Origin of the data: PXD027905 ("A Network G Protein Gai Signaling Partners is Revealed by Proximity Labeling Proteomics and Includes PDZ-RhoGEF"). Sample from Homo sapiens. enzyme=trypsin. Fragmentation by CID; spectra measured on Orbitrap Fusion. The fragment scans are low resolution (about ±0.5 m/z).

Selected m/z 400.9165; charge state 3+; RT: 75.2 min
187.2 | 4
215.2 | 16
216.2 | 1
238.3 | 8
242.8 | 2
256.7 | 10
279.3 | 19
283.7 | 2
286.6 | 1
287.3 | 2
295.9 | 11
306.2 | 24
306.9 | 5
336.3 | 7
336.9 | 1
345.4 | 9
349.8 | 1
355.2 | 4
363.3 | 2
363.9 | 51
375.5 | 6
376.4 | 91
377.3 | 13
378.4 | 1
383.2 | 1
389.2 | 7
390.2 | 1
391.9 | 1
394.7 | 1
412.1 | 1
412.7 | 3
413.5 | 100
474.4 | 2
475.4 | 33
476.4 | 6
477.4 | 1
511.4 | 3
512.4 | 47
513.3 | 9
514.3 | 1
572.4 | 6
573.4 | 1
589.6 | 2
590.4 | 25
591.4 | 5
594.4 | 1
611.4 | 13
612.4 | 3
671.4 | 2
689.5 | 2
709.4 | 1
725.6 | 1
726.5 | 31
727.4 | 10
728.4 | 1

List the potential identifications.
1. [TMT6plex]-GPQVDVK[TMT6plex], very strong, 99%

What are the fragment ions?
y_2^2 = 238.3 | b_3^2 = 256.7 | y_3^2 = 295.9 | b_4^2 = 306.2 | y_4-18^2 = 336.3 | y_4^2 = 345.4 | b_5^2 = 363.9 | y_1 = 376.4 | y_1 isotope = 377.3 | b_6^2 = 413.5 | y_2 = 475.4 | y_2 isotope = 476.4 | b_3 = 512.4 | b_3 isotope = 513.3 | y_3-18 = 572.4 | y_3-18 isotope = 573.4 | y_3 = 590.4 | y_3 isotope = 591.4 | b_4 = 611.4 | b_4 isotope = 612.4 | y_4 = 689.5 | b_5 = 726.5 | b_5 isotope = 727.4

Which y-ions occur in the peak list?
y1, y2, y3 and y4.

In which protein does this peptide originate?
Protein AHNAK2 (AHNAK2, Q8IVF2), residues 1098 to 1104 (other genes whose proteins hold it: 1).

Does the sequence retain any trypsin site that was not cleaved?
None were missed.